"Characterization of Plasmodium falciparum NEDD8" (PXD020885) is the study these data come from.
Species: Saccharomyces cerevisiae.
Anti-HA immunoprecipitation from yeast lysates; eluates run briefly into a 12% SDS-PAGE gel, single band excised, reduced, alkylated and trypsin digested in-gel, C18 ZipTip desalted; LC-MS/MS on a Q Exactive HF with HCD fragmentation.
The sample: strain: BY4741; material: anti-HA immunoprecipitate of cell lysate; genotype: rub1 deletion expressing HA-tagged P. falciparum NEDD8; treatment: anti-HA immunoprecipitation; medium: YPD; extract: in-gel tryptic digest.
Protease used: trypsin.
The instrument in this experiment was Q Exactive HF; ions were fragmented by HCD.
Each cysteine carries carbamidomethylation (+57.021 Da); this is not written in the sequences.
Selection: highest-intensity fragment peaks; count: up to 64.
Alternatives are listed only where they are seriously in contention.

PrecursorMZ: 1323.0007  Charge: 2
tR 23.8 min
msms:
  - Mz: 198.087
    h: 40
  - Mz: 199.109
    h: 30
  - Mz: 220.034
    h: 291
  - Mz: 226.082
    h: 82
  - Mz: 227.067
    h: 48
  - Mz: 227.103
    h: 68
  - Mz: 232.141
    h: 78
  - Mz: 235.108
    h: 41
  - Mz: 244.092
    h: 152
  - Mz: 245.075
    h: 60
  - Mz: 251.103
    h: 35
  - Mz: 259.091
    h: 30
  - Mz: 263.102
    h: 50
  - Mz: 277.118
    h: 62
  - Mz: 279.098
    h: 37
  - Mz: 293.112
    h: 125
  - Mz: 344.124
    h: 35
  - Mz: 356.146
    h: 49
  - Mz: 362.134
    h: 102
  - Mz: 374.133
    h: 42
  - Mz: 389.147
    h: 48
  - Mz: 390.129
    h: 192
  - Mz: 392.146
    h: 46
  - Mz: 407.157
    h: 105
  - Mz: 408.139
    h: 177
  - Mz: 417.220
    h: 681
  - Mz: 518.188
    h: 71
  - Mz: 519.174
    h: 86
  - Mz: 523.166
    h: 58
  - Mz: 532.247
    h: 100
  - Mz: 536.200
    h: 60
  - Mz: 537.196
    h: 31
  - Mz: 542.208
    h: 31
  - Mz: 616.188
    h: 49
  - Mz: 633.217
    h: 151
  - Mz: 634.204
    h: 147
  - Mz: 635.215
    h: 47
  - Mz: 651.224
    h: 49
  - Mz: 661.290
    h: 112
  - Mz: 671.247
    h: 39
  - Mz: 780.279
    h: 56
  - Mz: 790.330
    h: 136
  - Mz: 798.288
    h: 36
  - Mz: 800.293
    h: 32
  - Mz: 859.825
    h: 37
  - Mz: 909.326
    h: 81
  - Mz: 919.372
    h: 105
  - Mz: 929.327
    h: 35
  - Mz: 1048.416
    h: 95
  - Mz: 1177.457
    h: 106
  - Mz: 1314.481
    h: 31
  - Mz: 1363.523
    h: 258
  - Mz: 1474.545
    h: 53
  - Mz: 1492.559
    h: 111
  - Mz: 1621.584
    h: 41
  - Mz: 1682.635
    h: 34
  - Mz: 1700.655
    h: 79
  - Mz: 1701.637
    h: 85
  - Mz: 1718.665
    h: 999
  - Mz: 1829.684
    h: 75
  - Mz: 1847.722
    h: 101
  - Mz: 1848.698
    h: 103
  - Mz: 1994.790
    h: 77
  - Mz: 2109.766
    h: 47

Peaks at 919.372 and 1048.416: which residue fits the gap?
The separation is 129.044, consistent with glutamate (E) at residue mass 129.043.

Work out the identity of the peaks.
232.141 is y2 +GR, 417.220 is y4 +GQ, 532.247 is y5 +D, 661.290 is y6 +E, 790.330 is y7 +E, 919.372 is y8 +E, 1048.416 is y9 +E, 1177.457 is y10 +E, 1363.523 is y12 +GE, 1492.559 is y13 +E, 1621.584 is y14 +E, 1718.665 is y15 +P, 859.825 is y15++, 1847.722 is y16 +E, 1994.790 is y17 +F, 2109.766 is y18 +D, 244.092 is b2 +QD, 407.157 is b3 +Y, 536.200 is b4 +E, 651.224 is b5 +D, 798.288 is b6 +F, 1474.545 is y13-H2O, 1700.655 is y15-H2O, 1701.637 is y15-NH3, 1829.684 is y16-H2O, 226.082 is b2-H2O, 227.067 is b2-NH3, 389.147 is b3-H2O, 390.129 is b3-NH3, 518.188 is b4-H2O, 519.174 is b4-NH3, 633.217 is b5-H2O, 634.204 is b5-NH3, 780.279 is b6-H2O, 909.326 is b7-H2O, 1314.481 is precursor-NH3++, 199.109 is int EP-CO, 227.103 is int EP, 235.108 is int DF-CO, 245.075 is int ED, 251.103 is int DY-CO, 259.091 is int EE, 263.102 is int DF, 277.118 is int FE, 279.098 is int DY, 293.112 is int YE, 356.146 is int EPE, 374.133 is int EDF-H2O, 392.146 is int EDF, 408.139 is int DYE, 523.166 is int DYED, 542.208 is int PEEGE, 671.247 is int PEEGEE

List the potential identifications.
#1 QDYEDFEPEEGEEEEEEDGQGR	99%

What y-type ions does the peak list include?
y2, y4, y5, y6, y7, y8, y9, y10, y12, y13, y14, y15, y16, y17 and y18.

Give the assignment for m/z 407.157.
Peak m/z 407.157 -> b3: the first 3 residues (QDY), charge 1+.

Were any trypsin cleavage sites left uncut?
Zero.

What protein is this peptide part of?
Sphingolipid long chain base-responsive protein PIL1 (PIL1, P53252), residues 276 to 297.